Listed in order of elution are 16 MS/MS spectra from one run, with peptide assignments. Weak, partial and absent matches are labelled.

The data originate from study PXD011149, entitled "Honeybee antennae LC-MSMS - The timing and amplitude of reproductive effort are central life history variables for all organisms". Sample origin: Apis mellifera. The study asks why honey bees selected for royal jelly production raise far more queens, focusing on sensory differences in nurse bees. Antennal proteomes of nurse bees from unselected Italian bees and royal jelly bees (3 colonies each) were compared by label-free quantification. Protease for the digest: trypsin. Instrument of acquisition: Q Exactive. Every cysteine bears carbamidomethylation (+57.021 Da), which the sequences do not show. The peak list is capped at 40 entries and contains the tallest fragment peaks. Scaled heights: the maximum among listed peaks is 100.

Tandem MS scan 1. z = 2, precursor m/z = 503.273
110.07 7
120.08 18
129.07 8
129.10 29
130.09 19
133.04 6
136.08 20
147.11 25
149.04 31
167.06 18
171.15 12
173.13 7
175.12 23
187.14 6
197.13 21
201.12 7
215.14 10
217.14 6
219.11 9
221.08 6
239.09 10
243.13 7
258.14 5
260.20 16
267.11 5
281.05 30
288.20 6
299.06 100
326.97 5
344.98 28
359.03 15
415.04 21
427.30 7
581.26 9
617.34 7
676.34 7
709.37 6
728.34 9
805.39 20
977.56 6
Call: QINQDFIK
Confidence: 0.70
Could also be: none close
Marked peaks: 147.11 y1 +K | 260.20 y2 +I | 129.10 y1-H2O | 130.09 y1-NH3 | 581.26 b5-H2O | 728.34 b6-H2O | 120.08 immonium F

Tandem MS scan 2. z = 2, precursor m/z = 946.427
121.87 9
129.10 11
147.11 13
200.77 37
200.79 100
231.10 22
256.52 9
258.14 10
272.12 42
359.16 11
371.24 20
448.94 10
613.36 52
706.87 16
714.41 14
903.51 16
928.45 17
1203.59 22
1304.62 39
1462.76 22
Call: no confident match

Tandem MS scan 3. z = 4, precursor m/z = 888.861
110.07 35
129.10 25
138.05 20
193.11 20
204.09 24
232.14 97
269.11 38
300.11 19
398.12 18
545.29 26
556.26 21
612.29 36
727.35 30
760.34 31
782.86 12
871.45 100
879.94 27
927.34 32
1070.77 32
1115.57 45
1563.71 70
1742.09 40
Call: no peptide assigned

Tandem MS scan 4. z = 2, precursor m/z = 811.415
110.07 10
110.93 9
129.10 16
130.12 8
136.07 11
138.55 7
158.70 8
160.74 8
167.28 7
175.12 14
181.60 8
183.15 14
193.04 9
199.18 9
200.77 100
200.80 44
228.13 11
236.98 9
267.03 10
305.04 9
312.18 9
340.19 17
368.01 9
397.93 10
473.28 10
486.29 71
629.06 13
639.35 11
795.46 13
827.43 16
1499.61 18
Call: unknown

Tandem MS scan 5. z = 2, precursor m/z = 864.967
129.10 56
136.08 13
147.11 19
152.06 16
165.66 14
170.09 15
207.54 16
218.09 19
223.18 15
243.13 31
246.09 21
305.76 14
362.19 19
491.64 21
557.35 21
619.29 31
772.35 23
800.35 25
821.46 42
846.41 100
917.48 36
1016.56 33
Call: IEEIDLVTPVKDETK
Confidence: 0.90
Could also be: none close
Marked peaks: 147.11 y1 +K | 917.48 y8 | 1016.56 y9 +V | 243.13 b2 +IE | 129.10 y1-H2O

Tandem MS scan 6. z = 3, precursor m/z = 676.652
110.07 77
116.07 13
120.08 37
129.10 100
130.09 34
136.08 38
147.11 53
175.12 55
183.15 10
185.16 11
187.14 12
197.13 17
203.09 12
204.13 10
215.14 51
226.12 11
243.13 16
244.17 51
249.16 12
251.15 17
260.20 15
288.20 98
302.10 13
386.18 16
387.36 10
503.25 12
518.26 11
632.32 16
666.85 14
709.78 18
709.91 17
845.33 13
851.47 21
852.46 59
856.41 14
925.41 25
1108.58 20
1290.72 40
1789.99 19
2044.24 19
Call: no reliable match

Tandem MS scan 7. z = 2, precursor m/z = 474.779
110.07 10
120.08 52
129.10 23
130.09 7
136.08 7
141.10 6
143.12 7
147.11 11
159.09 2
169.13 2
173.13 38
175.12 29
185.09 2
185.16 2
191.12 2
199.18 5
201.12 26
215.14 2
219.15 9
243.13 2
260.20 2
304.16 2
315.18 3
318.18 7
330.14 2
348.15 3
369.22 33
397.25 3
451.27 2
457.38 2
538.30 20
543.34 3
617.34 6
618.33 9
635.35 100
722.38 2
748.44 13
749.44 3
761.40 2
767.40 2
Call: SLIPSYIR
Confidence: 0.90
Could also be: none close
Marked peaks: 175.12 y1 +R | 451.27 y3 +YI | 538.30 y4 +S | 635.35 y5 +P | 318.18 y5(2+) | 201.12 b2 +SL | 617.34 y5-H2O | 618.33 y5-NH3 | 173.13 a2 | 185.09 internal PS | 330.14 internal PSY-H2O | 348.15 internal PSY | 136.08 immonium Y

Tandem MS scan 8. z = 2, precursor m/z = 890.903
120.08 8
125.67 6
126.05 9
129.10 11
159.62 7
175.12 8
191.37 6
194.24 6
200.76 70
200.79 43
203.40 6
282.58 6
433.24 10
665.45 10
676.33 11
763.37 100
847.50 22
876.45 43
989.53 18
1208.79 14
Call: no confident match

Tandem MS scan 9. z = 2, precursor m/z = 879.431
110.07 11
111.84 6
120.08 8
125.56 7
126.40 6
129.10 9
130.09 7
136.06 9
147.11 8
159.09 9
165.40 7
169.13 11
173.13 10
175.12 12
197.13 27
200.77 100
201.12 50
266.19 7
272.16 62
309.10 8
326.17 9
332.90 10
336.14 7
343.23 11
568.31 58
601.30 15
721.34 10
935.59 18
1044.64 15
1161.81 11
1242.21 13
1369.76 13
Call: none found

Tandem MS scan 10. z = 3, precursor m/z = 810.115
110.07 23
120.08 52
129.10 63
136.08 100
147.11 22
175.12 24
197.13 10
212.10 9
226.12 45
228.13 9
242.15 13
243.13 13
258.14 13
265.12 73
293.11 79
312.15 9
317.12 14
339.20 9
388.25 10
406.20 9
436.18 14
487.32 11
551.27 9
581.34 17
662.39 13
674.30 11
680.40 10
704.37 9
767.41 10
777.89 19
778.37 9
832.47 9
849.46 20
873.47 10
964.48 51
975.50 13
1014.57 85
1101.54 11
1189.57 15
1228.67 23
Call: YELESLPQLNKVPSETIVIQK
Confidence: 0.90
Could also be: none close
Marked peaks: 147.11 y1 +K | 388.25 y3 +IQ | 487.32 y4 +V | 1014.57 y9 | 293.11 b2 +YE | 406.20 b3 +L | 129.10 y1-H2O | 258.14 y2-NH3 | 265.12 a2 | 197.13 internal VP | 226.12 internal PQ | 228.13 internal LN | 242.15 internal QL | 243.13 internal EL | 339.20 internal LPQ | 581.34 internal PQLNK | 680.40 internal PQLNKV | 136.08 immonium Y

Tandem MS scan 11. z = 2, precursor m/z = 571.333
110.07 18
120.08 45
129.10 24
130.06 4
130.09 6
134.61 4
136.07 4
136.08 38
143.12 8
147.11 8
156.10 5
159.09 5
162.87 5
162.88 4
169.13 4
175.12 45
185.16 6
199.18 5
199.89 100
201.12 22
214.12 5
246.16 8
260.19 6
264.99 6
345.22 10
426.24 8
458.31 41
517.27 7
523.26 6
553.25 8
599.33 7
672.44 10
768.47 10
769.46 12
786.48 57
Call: not identified

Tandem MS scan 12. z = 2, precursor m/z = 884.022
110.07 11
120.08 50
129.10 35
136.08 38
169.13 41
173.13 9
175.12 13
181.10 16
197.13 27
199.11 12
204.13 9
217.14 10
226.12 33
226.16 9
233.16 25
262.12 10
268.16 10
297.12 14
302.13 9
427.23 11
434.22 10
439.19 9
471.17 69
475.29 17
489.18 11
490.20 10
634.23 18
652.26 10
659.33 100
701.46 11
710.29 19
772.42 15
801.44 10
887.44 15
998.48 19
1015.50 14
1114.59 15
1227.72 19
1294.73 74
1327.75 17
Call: LAQNIGEQVILLGTIGK
Confidence: 0.75
Could also be: none close
Marked peaks: 204.13 y2 +GK | 475.29 y5 +GTI | 701.46 y7 +LL | 1227.72 y12 | 427.23 b4 | 129.10 y1-H2O

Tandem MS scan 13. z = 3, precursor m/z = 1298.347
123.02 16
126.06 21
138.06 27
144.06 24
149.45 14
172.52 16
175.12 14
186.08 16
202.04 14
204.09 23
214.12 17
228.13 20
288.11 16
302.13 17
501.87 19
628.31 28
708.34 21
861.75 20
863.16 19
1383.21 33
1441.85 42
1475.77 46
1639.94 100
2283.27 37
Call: unassigned

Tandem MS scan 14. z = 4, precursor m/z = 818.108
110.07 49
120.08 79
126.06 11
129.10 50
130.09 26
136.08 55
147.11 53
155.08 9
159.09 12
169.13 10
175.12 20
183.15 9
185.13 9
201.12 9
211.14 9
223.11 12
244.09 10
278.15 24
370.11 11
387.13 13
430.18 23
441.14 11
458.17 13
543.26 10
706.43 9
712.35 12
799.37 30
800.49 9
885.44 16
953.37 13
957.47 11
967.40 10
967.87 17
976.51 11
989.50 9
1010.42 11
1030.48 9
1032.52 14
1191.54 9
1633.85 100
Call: none found

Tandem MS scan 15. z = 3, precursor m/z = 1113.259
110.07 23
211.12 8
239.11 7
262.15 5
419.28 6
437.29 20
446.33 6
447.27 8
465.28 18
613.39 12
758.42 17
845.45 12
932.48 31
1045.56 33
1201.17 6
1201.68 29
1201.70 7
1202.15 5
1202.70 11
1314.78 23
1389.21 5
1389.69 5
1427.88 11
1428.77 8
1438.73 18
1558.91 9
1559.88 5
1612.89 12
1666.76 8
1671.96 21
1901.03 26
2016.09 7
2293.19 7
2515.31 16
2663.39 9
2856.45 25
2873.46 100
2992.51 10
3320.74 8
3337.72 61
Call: no reliable match

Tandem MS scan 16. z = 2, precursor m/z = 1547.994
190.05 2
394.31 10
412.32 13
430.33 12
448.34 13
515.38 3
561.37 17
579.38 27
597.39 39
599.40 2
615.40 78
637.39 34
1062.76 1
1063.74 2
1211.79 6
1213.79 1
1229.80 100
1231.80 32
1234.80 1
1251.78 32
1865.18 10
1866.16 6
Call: unidentified